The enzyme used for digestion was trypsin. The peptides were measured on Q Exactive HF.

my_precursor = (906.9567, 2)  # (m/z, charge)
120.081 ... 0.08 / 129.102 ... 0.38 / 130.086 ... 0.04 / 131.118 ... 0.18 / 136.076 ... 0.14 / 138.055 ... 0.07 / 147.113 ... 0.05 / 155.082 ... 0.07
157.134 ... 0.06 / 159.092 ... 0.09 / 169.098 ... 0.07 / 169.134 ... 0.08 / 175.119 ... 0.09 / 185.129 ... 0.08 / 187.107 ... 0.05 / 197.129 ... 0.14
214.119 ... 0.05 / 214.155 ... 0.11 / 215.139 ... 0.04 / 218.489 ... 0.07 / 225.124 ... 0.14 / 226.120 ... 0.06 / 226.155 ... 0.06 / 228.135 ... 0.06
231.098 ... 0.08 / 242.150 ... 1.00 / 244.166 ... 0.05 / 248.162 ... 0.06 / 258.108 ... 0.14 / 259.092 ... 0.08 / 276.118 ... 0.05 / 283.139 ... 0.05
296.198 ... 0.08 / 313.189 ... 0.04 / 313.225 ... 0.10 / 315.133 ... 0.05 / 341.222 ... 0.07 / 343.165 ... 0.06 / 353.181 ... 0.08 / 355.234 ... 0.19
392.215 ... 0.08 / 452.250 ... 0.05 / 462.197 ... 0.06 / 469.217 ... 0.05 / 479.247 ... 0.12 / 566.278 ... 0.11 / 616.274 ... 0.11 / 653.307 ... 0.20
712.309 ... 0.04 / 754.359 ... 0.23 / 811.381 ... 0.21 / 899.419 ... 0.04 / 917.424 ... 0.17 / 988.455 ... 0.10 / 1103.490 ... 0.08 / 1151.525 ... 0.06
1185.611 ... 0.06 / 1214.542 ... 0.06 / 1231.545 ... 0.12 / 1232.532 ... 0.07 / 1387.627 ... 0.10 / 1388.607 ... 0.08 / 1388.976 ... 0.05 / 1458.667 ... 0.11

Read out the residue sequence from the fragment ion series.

The precursor at m/z 906.9567 with charge 2+ has a neutral mass of 1811.899 Da.

The y series is read from the C-terminus and starts from water plus a proton (19.018):
y1 147.113: +128.095 = K
y2 248.162: +101.049 = T
y4 392.215: +144.053 = tentatively G + S, order unknown
y5 479.247: +87.032 = S
y6 566.278: +87.031 = S
y7 653.307: +87.029 = S
y8 754.359: +101.052 = T
y9 917.424: +163.065 = Y
y10 988.455: +71.031 = A
y11 1103.490: +115.035 = D
y12 1231.545: +128.055 = Q
y(n) 1387.627: +156.082 = tentatively R, or G + V, order unknown
y(n) 1458.667: +71.040 = A
From the last y ion to the whole peptide (MH+): 354.24 = a gap, not read here

b series read N-terminus first; origin at a proton (1.007):
b2 242.150: +241.143 = tentatively L/I + Q, order unknown
b3 355.234: +113.084 = L/I

Putting the steps together: <gap 241.143>LA<gap 156.082>QDAYTSSS<gap 144.053>TK. This is not a full sequence. I and L are not distinguished.

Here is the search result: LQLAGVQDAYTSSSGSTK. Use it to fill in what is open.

241.143: LQ, 241.143 by calculation
156.082: GV, 156.090 by calculation
144.053: GS, 144.053 by calculation
Total: 1811.890 Da calculated, 1811.899 Da from the precursor.

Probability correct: 99%
Annotated peaks: 147.113 is y1 +K, 248.162 is y2 +T, 392.215 is y4 +GS, 479.247 is y5 +S, 566.278 is y6 +S, 653.307 is y7 +S, 754.359 is y8 +T, 917.424 is y9 +Y, 988.455 is y10 +A, 1103.490 is y11 +D, 1231.545 is y12 +Q, 616.274 is y12++, 1387.627 is y14 +GV, 1458.667 is y15 +A, 242.150 is b2 +LQ, 355.234 is b3 +L, 129.102 is y1-H2O, 130.086 is y1-NH3, 899.419 is y9-H2O, 225.124 is b2-NH3, 214.155 is a2, 157.134 is int LA-CO, 185.129 is int LA, 228.135 is int VQ, 258.108 is int TSS-H2O, 276.118 is int TSS, 313.189 is int QLA, 136.076 is immonium Y